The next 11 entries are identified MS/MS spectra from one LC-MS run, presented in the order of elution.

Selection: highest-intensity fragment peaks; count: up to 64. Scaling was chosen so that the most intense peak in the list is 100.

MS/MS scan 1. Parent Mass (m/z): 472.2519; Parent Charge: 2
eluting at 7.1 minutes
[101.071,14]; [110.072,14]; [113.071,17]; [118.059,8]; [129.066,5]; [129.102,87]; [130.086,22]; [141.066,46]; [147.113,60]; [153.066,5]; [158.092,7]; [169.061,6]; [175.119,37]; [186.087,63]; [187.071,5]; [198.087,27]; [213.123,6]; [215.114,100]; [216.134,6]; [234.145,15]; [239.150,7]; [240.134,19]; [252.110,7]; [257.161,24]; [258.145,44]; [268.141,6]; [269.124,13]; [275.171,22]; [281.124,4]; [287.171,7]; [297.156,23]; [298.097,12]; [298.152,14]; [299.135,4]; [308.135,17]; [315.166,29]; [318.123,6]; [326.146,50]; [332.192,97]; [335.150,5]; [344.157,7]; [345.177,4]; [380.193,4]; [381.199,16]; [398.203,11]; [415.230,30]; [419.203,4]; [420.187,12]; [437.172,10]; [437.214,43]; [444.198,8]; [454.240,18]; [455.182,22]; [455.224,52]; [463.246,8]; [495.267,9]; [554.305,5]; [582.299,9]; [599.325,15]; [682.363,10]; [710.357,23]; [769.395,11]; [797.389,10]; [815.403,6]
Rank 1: (pyro)-QRLNSQSK (confidence 0.90)
Chemical formula: C38H66N14O14 | Precursor mass error: +1.0 ppm | Share of listed intensity explained: 23%
Labelled peaks: 129.10 = y(1)-H2O+; 147.11 = y(1)+; 710.36 = b(6)+; 130.09 = y(1)-NH3+; 234.15 = y(2)+; 101.07 = Imm-Q; 769.40 = a(7)+; 682.36 = a(6)+; 797.39 = b(7)+; 495.27 = b(4)+; 582.30 = b(5)+; 463.25 = parent-H2O++; 268.14 = b(2)+; 216.13 = y(2)-H2O+; 554.31 = a(5)+; 345.18 = y(3)-NH3+

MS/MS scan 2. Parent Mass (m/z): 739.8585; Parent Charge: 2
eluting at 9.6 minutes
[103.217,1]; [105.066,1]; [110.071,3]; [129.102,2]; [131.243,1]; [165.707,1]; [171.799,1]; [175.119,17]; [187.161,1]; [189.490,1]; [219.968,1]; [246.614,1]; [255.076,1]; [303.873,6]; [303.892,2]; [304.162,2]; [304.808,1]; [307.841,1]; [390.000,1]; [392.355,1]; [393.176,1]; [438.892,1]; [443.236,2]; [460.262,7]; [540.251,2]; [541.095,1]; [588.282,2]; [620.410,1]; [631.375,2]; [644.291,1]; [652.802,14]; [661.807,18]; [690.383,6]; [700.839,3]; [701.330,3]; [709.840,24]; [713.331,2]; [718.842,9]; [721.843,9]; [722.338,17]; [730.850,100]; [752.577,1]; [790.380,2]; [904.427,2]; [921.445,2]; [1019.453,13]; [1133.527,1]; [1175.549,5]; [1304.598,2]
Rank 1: SFGNRVENDRER (confidence 0.90)
Chemical formula: C59H95N23O22 | Precursor mass error: +0.2 ppm | Share of listed intensity explained: 56%
Labelled peaks: 730.85 = parent-H2O++; 175.12 = y(1)+; 652.80 = b(11)++; 1019.45 = b(9)+; 460.26 = y(3)+; 1175.55 = b(10)+; 790.38 = b(7)+; 1304.60 = b(11)+; 588.28 = b(10)++; 904.43 = b(8)+; 443.24 = y(3)-NH3+; 304.16 = y(2)+; 644.29 = b(11)-NH3++

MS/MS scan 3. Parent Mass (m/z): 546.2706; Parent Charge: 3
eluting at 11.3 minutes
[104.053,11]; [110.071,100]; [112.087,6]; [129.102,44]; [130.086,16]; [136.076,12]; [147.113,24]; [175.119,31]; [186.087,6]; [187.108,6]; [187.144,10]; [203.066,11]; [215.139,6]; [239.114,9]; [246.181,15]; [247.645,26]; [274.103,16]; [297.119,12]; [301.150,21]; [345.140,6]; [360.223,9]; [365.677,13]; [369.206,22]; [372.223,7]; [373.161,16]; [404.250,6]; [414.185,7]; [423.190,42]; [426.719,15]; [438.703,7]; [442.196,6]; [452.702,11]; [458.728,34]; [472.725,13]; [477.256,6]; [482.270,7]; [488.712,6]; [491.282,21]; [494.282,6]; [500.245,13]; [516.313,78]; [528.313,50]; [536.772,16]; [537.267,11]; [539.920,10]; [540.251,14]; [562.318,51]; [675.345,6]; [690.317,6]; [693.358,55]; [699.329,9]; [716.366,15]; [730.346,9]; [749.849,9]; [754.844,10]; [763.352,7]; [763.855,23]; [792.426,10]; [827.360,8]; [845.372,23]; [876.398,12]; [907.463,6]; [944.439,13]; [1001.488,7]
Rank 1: SNRKEDDVMASGTVK (confidence 0.99)
Chemical formula: C65H113N21O26S | Precursor mass error: +0.8 ppm | Share of listed intensity explained: 35%
Labelled peaks: 693.36 = y(7)+; 562.32 = y(6)+; 129.10 = y(1)-H2O+; 423.19 = b(7)++; 147.11 = y(1)+; 845.37 = b(7)+; 491.28 = y(5)+; 130.09 = y(1)-NH3+; 246.18 = y(2)+; 944.44 = b(8)+; 365.68 = b(6)++; 472.73 = b(8)++; 104.05 = Imm-M; 792.43 = y(8)+; 730.35 = b(6)+; 827.36 = b(7)-H2O+; 414.19 = b(7)-H2O++; 112.09 = Imm-R-NH3; 404.25 = y(4)+; 675.35 = y(7)-H2O+

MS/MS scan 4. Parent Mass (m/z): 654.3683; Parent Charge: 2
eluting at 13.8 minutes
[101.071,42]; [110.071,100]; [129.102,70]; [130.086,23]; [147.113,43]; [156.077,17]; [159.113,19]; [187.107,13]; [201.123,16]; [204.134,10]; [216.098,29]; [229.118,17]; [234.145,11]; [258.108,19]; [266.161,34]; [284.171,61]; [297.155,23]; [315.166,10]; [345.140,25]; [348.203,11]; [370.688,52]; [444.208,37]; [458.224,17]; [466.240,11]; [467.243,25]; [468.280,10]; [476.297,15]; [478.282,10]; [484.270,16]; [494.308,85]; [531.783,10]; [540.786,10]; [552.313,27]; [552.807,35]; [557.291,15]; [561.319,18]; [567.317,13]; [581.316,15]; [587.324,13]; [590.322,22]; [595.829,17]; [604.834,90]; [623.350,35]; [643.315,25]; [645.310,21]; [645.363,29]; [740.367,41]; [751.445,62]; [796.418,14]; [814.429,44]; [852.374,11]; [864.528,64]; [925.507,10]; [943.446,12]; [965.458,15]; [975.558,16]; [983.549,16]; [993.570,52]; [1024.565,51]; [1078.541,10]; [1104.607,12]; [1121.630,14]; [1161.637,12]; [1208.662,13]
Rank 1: VSQELKEPLHK (confidence 0.99)
Chemical formula: C58H98N16O18 | Precursor mass error: -1.9 ppm | Share of listed intensity explained: 75%
Labelled peaks: 110.07 = Imm-H; 604.83 = y(10)++; 494.31 = y(4)+; 129.10 = y(1)-H2O+; 864.53 = y(7)+; 751.45 = y(6)+; 284.17 = y(2)+; 993.57 = y(8)+; 1024.57 = b(9)+; 814.43 = b(7)+; 147.11 = y(1)+; 101.07 = Imm-Q; 444.21 = b(4)+; 552.81 = y(9)-NH3++; 623.35 = y(5)+; 266.16 = y(2)-H2O+; 645.36 = parent-H2O++; 216.10 = internal SQ; 552.31 = y(9)-H2O++; 345.14 = internal SQE; 130.09 = y(1)-NH3+; 297.16 = b(3)-H2O+; 258.11 = internal QE; 159.11 = a(2)+; 561.32 = y(9)++; 595.83 = y(10)-H2O++; 458.22 = internal SQEL; 975.56 = y(8)-H2O+; 557.29 = b(5)+; 476.30 = y(4)-H2O+; 581.32 = b(10)++; 1121.63 = y(9)+; 796.42 = b(7)-H2O+; 1208.66 = y(10)+; 187.11 = b(2)+; 1104.61 = y(9)-NH3+; 348.20 = internal PLH; 468.28 = internal LKEP; 315.17 = b(3)+

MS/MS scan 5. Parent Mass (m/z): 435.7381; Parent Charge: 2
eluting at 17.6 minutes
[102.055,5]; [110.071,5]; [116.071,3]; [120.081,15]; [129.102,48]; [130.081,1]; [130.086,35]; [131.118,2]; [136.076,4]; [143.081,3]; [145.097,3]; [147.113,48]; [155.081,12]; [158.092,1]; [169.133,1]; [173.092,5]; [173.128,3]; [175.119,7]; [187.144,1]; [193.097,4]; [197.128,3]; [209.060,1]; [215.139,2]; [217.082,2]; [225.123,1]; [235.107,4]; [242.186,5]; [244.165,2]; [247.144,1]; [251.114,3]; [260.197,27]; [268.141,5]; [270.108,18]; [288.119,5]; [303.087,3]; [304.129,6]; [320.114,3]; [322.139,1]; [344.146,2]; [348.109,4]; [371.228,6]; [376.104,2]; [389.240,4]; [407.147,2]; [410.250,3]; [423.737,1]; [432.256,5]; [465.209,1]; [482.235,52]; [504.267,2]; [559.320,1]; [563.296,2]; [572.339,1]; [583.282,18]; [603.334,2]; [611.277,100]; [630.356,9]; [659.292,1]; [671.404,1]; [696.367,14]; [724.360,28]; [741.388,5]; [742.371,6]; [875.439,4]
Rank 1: (pyro)-QRVDELK (confidence 0.99)
Chemical formula: C37H63N11O13 | Precursor mass error: +1.1 ppm | Share of listed intensity explained: 70%
Labelled peaks: 611.28 = b(5)+; 482.24 = b(4)+; 129.10 = y(1)-H2O+; 147.11 = y(1)+; 130.09 = y(1)-NH3+; 724.36 = b(6)+; 260.20 = y(2)+; 583.28 = a(5)+; 696.37 = a(6)+; 371.23 = y(3)-H2O+; 268.14 = b(2)+; 242.19 = y(2)-H2O+; 102.06 = Imm-E; 389.24 = y(3)+; 251.11 = b(2)-NH3+; 504.27 = y(4)+; 603.33 = y(5)+; 344.15 = internal VDE; 465.21 = b(4)-NH3+

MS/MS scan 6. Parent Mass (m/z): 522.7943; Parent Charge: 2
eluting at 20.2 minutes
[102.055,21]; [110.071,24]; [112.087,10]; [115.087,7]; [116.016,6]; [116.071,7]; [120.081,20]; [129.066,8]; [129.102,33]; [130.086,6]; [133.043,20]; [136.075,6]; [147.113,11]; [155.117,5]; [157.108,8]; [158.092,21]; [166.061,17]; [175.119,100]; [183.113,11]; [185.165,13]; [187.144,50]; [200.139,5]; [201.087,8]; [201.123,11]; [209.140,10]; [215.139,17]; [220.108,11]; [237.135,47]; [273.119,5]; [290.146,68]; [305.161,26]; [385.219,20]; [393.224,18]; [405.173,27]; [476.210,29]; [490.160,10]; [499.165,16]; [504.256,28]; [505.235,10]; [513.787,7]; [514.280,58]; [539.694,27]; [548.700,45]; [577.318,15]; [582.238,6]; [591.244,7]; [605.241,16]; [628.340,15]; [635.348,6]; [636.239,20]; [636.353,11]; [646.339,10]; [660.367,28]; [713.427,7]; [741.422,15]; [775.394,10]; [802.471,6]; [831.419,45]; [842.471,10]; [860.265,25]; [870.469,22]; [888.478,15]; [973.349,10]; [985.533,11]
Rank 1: RLDATALER (confidence 0.99)
Chemical formula: C43H77N15O15 | Precursor mass error: +1.6 ppm | Share of listed intensity explained: 30%
Labelled peaks: 175.12 = y(1)+; 514.28 = parent-NH3++; 660.37 = y(6)+; 870.47 = b(8)+; 158.09 = y(1)-NH3+; 102.06 = Imm-E; 385.22 = b(3)+; 628.34 = b(6)+; 741.42 = b(7)+; 888.48 = y(8)+; 775.39 = y(7)+; 112.09 = Imm-R-NH3; 842.47 = a(8)+; 157.11 = y(1)-H2O+; 713.43 = a(7)+; 513.79 = parent-H2O++

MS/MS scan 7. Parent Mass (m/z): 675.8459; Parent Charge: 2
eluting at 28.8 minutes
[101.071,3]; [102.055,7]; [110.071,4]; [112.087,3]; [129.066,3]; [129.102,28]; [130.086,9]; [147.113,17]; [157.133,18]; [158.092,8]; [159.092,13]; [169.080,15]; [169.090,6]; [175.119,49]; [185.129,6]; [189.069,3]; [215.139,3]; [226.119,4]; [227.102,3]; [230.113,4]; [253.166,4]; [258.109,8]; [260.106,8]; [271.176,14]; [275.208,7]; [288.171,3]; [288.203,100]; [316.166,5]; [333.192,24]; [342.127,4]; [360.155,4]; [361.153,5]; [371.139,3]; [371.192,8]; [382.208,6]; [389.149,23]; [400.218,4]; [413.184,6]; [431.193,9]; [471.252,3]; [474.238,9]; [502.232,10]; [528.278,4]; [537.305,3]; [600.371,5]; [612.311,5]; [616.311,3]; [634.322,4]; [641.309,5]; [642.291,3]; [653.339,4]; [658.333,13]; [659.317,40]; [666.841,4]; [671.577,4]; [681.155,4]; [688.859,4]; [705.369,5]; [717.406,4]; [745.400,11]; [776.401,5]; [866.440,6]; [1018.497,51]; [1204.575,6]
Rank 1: IRMTSGVTGDWK (confidence 0.90)
Chemical formula: C58H95N17O18S | Precursor mass error: +0.8 ppm | Share of listed intensity explained: 28%
Labelled peaks: 1018.50 = b(10)+; 129.10 = y(1)-H2O+; 333.19 = y(2)+; 147.11 = y(1)+; 159.09 = Imm-W; 745.40 = b(7)+; 431.19 = y(3)-NH3+; 130.09 = y(1)-NH3+; 1204.58 = b(11)+; 316.17 = y(2)-NH3+; 253.17 = b(2)-NH3+; 666.84 = parent-H2O++; 717.41 = a(7)+; 112.09 = Imm-R-NH3

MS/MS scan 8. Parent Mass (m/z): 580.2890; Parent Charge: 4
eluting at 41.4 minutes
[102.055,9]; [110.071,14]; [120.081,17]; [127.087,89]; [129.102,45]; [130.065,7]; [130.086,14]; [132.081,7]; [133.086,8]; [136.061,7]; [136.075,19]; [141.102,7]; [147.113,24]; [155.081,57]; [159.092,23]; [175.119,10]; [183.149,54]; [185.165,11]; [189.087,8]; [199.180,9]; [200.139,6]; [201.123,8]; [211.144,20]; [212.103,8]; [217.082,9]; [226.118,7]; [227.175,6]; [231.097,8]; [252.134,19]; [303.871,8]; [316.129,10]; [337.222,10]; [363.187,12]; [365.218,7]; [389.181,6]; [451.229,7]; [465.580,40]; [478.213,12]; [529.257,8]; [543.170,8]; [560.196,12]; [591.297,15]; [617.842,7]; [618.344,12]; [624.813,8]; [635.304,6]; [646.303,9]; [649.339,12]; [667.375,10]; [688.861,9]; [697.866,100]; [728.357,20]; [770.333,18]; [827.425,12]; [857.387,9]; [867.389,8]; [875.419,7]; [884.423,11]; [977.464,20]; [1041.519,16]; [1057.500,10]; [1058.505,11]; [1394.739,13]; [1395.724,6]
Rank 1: GPPLWEEDPGAKDVVHLDSEK (confidence 0.99)
Chemical formula: C103H156N26O35 | Precursor mass error: +1.8 ppm | Share of listed intensity explained: 74%
Labelled peaks: 697.87 = y(13)++; 127.09 = a(2)+; 155.08 = b(2)+; 183.15 = internal PL-CO; 129.10 = y(1)-H2O+; 465.58 = y(13)+++; 147.11 = y(1)+; 159.09 = Imm-W; 977.46 = y(17)++; 728.36 = y(6)+; 211.14 = internal PL; 252.13 = b(3)+; 770.33 = internal PLWEED; 1041.52 = y(9)+; 591.30 = y(5)+; 130.09 = y(1)-NH3+; 110.07 = Imm-H; 363.19 = y(3)+; 649.34 = y(12)++; 478.21 = y(4)+; 827.43 = y(7)+; 560.20 = internal WEED; 884.42 = y(16)++; 316.13 = internal WE; 337.22 = a(4)+; 217.08 = internal SE; 102.06 = Imm-E; 688.86 = y(13)-H2O++; 231.10 = y(4)-NH3++; 189.09 = internal SE-CO; 365.22 = b(4)+; 451.23 = internal DVVH; 226.12 = internal PGA; 875.42 = y(16)-H2O++; 200.14 = internal AK

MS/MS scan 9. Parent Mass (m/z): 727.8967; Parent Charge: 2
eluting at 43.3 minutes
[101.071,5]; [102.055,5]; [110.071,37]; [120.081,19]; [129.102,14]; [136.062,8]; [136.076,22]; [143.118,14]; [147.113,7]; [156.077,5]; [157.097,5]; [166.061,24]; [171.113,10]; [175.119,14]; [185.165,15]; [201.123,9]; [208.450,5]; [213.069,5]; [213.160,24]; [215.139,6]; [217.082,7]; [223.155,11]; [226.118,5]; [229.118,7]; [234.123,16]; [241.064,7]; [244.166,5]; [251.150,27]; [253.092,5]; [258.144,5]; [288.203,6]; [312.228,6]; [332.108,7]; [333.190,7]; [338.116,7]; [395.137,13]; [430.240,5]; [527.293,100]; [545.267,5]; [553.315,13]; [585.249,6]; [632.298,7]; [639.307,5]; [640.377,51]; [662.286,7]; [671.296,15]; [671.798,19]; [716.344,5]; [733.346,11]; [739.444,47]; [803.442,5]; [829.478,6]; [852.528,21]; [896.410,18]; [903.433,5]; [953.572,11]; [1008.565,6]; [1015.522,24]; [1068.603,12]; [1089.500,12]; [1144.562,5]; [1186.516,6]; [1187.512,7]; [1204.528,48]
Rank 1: GLSEDTLVLPPASR (confidence 0.99)
Chemical formula: C63H107N17O22 | Precursor mass error: +0.8 ppm | Share of listed intensity explained: 36%
Labelled peaks: 527.29 = y(5)+; 640.38 = y(6)+; 739.44 = y(7)+; 852.53 = y(8)+; 175.12 = y(1)+; 143.12 = a(2)+; 1068.60 = y(10)+; 953.57 = y(9)+; 171.11 = b(2)+; 333.19 = y(3)+; 332.11 = internal SED; 585.25 = b(6)-H2O+; 102.06 = Imm-E; 430.24 = y(4)+; 258.14 = b(3)+; 716.34 = b(7)+

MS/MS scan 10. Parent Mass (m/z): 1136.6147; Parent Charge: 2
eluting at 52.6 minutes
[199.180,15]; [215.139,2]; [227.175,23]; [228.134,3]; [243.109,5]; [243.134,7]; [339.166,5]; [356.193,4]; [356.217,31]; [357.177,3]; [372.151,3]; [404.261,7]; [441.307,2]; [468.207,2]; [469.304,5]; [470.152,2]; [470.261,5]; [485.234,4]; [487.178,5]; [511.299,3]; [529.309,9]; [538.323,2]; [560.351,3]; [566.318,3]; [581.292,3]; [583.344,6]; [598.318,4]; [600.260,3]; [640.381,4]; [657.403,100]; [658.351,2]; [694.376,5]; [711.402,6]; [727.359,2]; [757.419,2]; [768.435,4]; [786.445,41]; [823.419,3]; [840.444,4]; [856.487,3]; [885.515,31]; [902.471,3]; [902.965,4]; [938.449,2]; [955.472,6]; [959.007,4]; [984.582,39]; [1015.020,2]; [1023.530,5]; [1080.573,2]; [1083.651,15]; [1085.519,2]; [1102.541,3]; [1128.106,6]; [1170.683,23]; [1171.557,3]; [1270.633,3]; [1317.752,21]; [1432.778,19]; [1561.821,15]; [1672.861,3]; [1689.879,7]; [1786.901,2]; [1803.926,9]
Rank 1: ILELNQEDFSVVVEPGVTRK (confidence 0.99)
Chemical formula: C101H166N26O33 | Precursor mass error: +1.7 ppm | Share of listed intensity explained: 93%
Labelled peaks: 657.40 = y(6)+; 786.45 = y(7)+; 984.58 = y(9)+; 356.22 = b(3)+; 885.52 = y(8)+; 227.18 = b(2)+; 1170.68 = y(11)+; 1317.75 = y(12)+; 1432.78 = y(13)+; 1083.65 = y(10)+; 1561.82 = y(14)+; 199.18 = a(2)+; 1803.93 = y(16)+; 1689.88 = y(15)+; 243.13 = internal LE; 404.26 = y(3)+; 955.47 = b(8)+; 711.40 = b(6)+; 1128.11 = parent-NH3++; 583.34 = b(5)+; 694.38 = b(6)-NH3+; 243.11 = internal NQ; 469.30 = b(4)+; 470.26 = internal LELN; 487.18 = internal NQED; 339.17 = internal ELN-H2O; 1023.53 = y(18)++; 840.44 = b(7)+; 485.23 = internal ELNQ; 959.01 = y(17)++; 356.19 = internal LNQ; 640.38 = y(6)-NH3+; 902.97 = y(16)++ 13C; 768.44 = y(7)-H2O+; 560.35 = y(5)+; 357.18 = internal ELN; 1102.54 = b(9)+; 902.47 = y(16)++; 1672.86 = y(15)-NH3+; 1270.63 = b(11)-H2O+; 372.15 = internal NQE; 566.32 = b(5)-NH3+; 823.42 = b(7)-NH3+; 1171.56 = b(10)-H2O+; 511.30 = internal PGVTR; 228.13 = internal LN; 1015.02 = y(18)-NH3++; 938.45 = b(8)-NH3+; 215.14 = internal LE-CO; 441.31 = a(4)+; 1786.90 = y(16)-NH3+; 1085.52 = b(9)-NH3+

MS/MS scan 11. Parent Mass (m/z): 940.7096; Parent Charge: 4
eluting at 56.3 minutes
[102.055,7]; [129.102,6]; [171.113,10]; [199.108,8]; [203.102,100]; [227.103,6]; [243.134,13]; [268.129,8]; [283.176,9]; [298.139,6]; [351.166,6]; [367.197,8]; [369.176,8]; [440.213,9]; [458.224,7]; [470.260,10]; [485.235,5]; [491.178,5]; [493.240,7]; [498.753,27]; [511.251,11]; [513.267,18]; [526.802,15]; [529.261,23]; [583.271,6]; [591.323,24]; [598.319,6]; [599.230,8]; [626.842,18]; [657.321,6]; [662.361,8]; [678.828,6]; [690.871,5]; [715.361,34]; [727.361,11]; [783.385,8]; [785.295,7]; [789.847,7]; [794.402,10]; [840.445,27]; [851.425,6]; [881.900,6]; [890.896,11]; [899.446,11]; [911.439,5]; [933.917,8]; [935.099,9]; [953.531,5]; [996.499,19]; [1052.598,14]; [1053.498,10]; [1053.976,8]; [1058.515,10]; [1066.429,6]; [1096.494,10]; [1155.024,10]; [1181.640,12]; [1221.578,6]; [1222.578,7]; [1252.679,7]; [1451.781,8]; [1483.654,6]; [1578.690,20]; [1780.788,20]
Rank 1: VAGEGALELVLEAAGAPTSTAAPEAGEDEGPPSPGKTEPS (confidence 0.90)
Chemical formula: C160H255N41O63 | Precursor mass error: +2.2 ppm | Share of listed intensity explained: 62%
Labelled peaks: 203.10 = y(2)+; 715.36 = y(7)+; 498.75 = y(10)++; 840.45 = b(9)+; 529.26 = internal PTSTAA; 1780.79 = y(18)+; 996.50 = y(10)+; 513.27 = internal PGKTE; 1052.60 = b(11)+; 243.13 = internal LE; 1181.64 = b(12)+; 727.36 = b(8)+; 899.45 = y(9)+; 890.90 = y(18)++; 1155.02 = y(24)++; 171.11 = b(2)+; 283.18 = internal PGK; 369.18 = internal AAPE; 599.23 = internal PEAGED; 199.11 = internal PT; 1451.78 = b(16)+; 458.22 = internal PTSTA; 102.06 = Imm-E; 1252.68 = b(13)+; 1483.65 = y(15)+; 598.32 = b(7)+; 583.27 = y(12)-NH3++; 881.90 = y(18)-H2O++; 227.10 = internal PE; 298.14 = internal APE; 485.24 = b(6)+

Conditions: The material is from Homo sapiens. Tissue homogenized, TCA precipitated, reduced/alkylated, Lys-C/trypsin in-solution digest, C18 SepPak desalting, high-pH reversed-phase prefractionation into 12 fractions; nano-LC C18 1 h gradient, Q Exactive HF, positive ESI, data-dependent Top12 HCD. Experimental condition: material: right atrium biopsy; clinical group: mitral valve regurgitation; fraction: 10. Cleaved with trypsin. Tandem mass spectra were obtained by HCD.